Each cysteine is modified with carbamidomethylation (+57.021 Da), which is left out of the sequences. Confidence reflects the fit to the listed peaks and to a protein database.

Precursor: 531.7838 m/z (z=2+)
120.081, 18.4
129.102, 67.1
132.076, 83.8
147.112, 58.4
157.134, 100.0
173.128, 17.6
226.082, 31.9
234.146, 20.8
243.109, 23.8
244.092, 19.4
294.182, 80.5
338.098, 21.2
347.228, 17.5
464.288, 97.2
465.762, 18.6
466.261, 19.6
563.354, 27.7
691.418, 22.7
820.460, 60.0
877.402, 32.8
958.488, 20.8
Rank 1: NQEQVGLFK, 0.99
Modified residues: none | Chemical formula: C47H75N13O15 | Precursor mass error: +2.3 ppm | Share of listed intensity explained: 61% | Cleavages seen: 6 of 8 | Stretches of unproven order: N1-Q2, G6-L7
Peak identities:
m/z 147.112: y1
m/z 294.182: y2
m/z 464.288: y4
m/z 563.354: y5
m/z 691.418: y6
m/z 820.460: y7
m/z 243.109: b2
m/z 129.102: y1-H2O
m/z 465.762: y8-H2O 2+
m/z 226.082: b2-NH3
m/z 120.081: imm F
m/z 466.261: y8-H2O 2+ isotope

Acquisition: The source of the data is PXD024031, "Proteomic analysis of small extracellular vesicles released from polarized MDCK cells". Organism of origin: Canis lupus familiaris. Sample conditions: strain: MDCK; material: small extracellular vesicles (100,000 g pellet) from conditioned medium; medium: culture medium without fetal bovine serum. The peptides come from proteins digested with trypsin. Instrument | Q Exactive.